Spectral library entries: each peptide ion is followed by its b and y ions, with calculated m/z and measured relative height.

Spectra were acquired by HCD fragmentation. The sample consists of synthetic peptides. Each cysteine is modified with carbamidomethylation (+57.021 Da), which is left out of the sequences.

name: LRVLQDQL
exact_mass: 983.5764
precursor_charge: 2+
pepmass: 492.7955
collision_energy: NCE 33
msms:
- [132.10, 0.330, "y1"]
- [241.68, 0.020, "b4^2"]
- [260.16, 0.050, "y2"]
- [270.19, 0.250, "b2"]
- [305.71, 0.090, "b5^2"]
- [363.22, 0.150, "b6^2"]
- [369.26, 0.190, "b3"]
- [482.34, 0.670, "b4"]
- [610.40, 0.820, "b5"]
- [725.43, 1.000, "b6"]
- [853.49, 0.350, "b7"]
- [871.50, 0.030, "y7"]

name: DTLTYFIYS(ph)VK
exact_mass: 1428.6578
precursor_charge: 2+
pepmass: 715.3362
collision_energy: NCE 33
msms:
- [147.11, 0.820, "y1"]
- [217.08, 1.000, "b2"]
- [246.18, 0.240, "y2"]
- [330.17, 0.310, "b3"]
- [413.18, 0.570, "y3"]
- [431.21, 0.420, "b4"]
- [576.24, 0.320, "y4"]
- [689.33, 0.150, "y5"]
- [836.40, 0.620, "y6"]
- [999.46, 0.580, "y7"]
- [1100.51, 0.490, "y8"]

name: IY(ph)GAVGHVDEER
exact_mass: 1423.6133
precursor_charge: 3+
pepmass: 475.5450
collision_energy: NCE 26
msms:
- [175.12, 0.070, "y1"]
- [304.16, 0.160, "y2"]
- [324.15, 0.010, "y5^2"]
- [357.12, 0.160, "b2"]
- [389.67, 0.430, "b7^2"]
- [392.68, 0.150, "y6^2"]
- [414.14, 0.040, "b3"]
- [421.19, 0.150, "y7^2"]
- [433.20, 0.100, "y3"]
- [439.20, 0.060, "b8^2"]
- [470.73, 0.140, "y8^2"]
- [485.18, 0.050, "b4"]
- [496.72, 0.080, "b9^2"]
- [506.25, 0.050, "y9^2"]
- [534.76, 0.660, "y10^2"]
- [548.23, 0.420, "y4"]
- [561.24, 0.060, "b10^2"]
- [584.25, 0.020, "b5"]
- [625.76, 0.020, "b11^2"]
- [641.27, 0.120, "b6"]
- [647.30, 0.470, "y5"]
- [656.27, 1.000, "y11^2"]
- [778.33, 0.060, "b7"]
- [784.36, 0.050, "y6"]
- [841.38, 0.160, "y7"]
- [940.45, 0.020, "y8"]